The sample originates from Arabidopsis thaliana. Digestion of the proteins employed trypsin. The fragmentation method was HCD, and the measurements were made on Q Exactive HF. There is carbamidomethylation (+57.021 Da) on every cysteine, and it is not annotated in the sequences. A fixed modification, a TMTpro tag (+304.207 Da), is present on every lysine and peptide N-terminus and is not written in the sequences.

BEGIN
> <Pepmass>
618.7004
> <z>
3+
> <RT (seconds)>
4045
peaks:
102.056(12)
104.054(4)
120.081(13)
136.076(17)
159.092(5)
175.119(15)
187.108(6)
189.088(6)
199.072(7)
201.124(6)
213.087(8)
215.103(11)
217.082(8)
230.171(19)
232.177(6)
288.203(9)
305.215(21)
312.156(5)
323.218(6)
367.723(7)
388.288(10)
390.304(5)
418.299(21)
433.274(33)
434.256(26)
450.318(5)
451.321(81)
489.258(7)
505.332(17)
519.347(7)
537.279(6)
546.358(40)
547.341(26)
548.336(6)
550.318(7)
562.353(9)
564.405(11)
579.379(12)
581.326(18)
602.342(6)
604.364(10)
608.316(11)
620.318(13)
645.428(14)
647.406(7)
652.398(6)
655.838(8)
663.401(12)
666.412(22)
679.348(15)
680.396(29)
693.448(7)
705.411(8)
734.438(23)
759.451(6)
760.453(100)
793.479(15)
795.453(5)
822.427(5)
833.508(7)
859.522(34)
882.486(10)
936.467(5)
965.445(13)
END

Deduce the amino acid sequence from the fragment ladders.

The neutral mass calculated from the precursor m/z 618.7004 and charge 3+ is 1853.079 Da.

y series, reading in from the C-terminus, initial value water plus a proton (19.018):
y1 451.321: +432.303 = K(+304.21)
y2 579.379: +128.058 = Q
y3 666.412: +87.033 = S
y4 795.453: +129.041 = E
y5 882.486: +87.033 = S
What is left from the last y ion to MH+: 971.60 = an unread stretch

b series read N-terminus first; origin at a proton (1.007):
b1 433.274: +432.267 = Q with the terminal +304.21
b2 546.358: +113.084 = L/I
b3 645.428: +99.070 = V
b4 760.453: +115.025 = D
b5 859.522: +99.069 = V

Joining the ladders at b 859.522 and y 882.486: 113.09 = L/I

The spectrum matches QIVDVISESQK, whose calculated mass is 1853.076 Da. The steps do not tell L from I, so the letters chosen there are not shown by the ladders.

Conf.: almost certain, 99%
Annotated peaks:
m/z 102.056: E immonium
m/z 305.215: tag ion
m/z 433.274: b1
m/z 451.321: y1
m/z 546.358: b2
m/z 562.353: y2-NH3
m/z 579.379: y2
m/z 645.428: b3
m/z 666.412: y3
m/z 760.453: b4
m/z 795.453: y4
m/z 859.522: b5
m/z 882.486: y5